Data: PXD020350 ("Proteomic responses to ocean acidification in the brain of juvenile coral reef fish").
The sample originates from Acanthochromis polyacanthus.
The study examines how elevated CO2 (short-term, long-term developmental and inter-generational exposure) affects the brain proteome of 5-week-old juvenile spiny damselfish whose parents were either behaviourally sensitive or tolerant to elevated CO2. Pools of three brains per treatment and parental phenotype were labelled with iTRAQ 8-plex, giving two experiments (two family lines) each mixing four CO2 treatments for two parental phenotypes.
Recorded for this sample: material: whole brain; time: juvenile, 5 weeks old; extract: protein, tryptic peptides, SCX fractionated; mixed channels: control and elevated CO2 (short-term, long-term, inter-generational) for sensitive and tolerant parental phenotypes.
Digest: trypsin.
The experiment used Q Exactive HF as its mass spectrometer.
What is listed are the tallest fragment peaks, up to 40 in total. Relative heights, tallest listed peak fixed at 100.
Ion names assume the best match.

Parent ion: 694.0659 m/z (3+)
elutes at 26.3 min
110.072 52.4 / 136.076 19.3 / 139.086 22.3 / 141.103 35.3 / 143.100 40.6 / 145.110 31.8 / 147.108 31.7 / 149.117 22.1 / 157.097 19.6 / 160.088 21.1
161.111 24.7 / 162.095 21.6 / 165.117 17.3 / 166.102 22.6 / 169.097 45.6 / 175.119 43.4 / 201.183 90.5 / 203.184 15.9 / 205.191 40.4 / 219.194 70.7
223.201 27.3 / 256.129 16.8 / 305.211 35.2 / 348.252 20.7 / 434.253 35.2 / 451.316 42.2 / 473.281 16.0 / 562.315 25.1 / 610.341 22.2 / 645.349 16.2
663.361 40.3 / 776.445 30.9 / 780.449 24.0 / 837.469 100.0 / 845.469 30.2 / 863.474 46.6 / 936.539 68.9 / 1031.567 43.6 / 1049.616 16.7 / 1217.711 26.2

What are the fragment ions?
- 110.072: immonium H
- 141.103: int PA-CO
- 157.097: int VG
- 169.097: int PA
- 175.119: y1
- 256.129: int SPA
- 305.211: whole tag
- 434.253: b1
- 473.281: y4
- 562.315: b2
- 610.341: y5
- 645.349: b3-H2O
- 663.361: b3
- 776.445: b4
- 780.449: y7
- 837.469: y8
- 845.469: b5-H2O
- 863.474: b5
- 936.539: y9
- 1031.567: b7
- 1049.616: y10
- 1217.711: y12

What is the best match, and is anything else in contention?
(itraq8)-EQTLSPAIVGGLHNIAR
ID confidence: 99%

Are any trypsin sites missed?
No.

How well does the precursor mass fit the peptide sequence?
+0.7 ppm, based on a calculated m/z of 694.0654.

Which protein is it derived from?
Protein transport protein Sec31A (A0A3Q1EM22), residues 1290 to 1306; it is shared, with other genes numbering 3.